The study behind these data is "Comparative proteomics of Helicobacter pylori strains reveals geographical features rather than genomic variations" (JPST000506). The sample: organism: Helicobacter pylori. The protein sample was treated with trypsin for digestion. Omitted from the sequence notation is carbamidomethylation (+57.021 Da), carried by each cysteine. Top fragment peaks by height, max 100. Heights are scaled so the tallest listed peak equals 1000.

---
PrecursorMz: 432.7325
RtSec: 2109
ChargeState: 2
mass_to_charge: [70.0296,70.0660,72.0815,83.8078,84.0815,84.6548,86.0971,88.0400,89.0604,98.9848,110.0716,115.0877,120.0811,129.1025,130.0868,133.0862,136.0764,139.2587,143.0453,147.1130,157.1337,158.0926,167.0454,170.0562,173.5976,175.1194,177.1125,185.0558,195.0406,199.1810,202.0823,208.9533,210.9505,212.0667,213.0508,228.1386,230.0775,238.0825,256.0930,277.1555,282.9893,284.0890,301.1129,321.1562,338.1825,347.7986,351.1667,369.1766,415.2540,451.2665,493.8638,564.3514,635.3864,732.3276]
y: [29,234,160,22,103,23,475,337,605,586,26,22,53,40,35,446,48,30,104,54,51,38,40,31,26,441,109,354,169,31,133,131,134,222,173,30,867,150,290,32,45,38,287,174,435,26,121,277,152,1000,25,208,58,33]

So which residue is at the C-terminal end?
R (arginine).

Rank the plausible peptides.
DNALIYR, very strong, 99%

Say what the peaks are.
| m/z | ion |
|---|---|
| 86.0971 | imm. L/I |
| 88.0400 | a1 |
| 136.0764 | imm. Y |
| 158.0926 | y1-NH3 |
| 175.1194 | y1 |
| 202.0823 | a2 |
| 212.0667 | b2-H2O |
| 213.0508 | b2-NH3 |
| 230.0775 | b2 |
| 277.1555 | internal IY |
| 284.0890 | b3-NH3 |
| 301.1129 | b3 |
| 321.1562 | y2-NH3 |
| 338.1825 | y2 |
| 451.2665 | y3 |
| 564.3514 | y4 |
| 635.3864 | y5 |

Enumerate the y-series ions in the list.
y1, y2, y3, y4 and y5.

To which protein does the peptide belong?
Phenylalanine--tRNA ligase beta subunit (pheT, P56145, Helicobacter pylori), residues 335 to 341.

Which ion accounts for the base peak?
Peak m/z 451.2665 -> y3: the last 3 residues (IYR), charge 1+.

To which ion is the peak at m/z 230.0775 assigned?
m/z 230.0775 corresponds to b2, i.e. the first 2 residues (DN), charge 1+.